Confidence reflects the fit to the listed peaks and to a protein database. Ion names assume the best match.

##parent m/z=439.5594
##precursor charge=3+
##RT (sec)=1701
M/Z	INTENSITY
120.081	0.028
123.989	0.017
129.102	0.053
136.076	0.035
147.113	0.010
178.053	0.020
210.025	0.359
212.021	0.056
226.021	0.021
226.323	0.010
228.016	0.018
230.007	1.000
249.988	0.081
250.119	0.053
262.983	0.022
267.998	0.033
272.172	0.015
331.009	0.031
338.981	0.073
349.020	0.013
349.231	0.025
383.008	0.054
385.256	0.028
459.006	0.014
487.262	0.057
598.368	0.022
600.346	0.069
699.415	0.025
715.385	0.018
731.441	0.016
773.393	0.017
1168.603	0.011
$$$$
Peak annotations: {"y3 +PIR": 385.256, "y6 +GGV": 598.368, "y7 +T": 699.415, "y11-NH3": 1168.603}
Ranked matches:
1. MQDDKTGGVPIR | 0.90
Modified residues: none; Calculated mass: 1315.6554 Da; Mass error: +0.7 ppm; Explained intensity: 4%; Bond coverage: 3 of 11; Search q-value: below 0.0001; Precursor neutral mass: 1315.656 Da; Order not shown by the fragments: M1-K5, G7-V9, P10-R12

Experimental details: This one is from Rattus norvegicus. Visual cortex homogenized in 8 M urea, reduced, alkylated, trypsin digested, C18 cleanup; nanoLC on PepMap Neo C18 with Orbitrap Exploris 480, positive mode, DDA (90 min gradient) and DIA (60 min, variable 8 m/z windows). Conditions of this sample: strain: Brown Norway; material: visual cortex. The proteins underwent trypsin digestion. Note that the instrument was Orbitrap Exploris 480.